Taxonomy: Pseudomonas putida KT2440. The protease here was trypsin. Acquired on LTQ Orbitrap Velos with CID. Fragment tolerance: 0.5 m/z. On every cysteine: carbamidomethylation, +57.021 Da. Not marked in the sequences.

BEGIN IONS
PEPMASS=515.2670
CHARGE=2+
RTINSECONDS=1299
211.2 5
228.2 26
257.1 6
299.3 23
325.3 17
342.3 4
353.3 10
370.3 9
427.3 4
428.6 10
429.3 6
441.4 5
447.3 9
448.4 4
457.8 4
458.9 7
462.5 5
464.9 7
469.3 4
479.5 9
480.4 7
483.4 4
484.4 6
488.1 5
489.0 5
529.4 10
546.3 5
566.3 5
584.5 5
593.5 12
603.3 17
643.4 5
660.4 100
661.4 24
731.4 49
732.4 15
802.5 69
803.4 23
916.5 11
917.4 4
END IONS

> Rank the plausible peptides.
INAAGGVNGEK (confidence 99%)

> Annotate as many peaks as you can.
211.2: b2-NH3 | 228.2: b2 | 299.3: b3 | 342.3: a4 | 353.3: b4-NH3 | 370.3: b4 | 427.3: b5 | 429.3: y4-H2O | 447.3: y4 | 458.9: y10++ | 484.4: b6 | 529.4: y5-NH3 | 546.3: y5 | 566.3: b7-NH3 | 603.3: y6 | 643.4: y7-NH3 | 660.4: y7 | 661.4: y7 13C | 731.4: y8 | 732.4: y8 13C | 802.5: y9 | 803.4: y9 13C | 916.5: y10 | 917.4: y10 13C

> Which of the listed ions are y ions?
y4, y5, y6, y7, y8, y9 and y10.

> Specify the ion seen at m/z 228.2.
m/z 228.2 is due to b2, that is, the first 2 residues (IN), charge 1+.

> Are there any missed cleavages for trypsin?
There are none.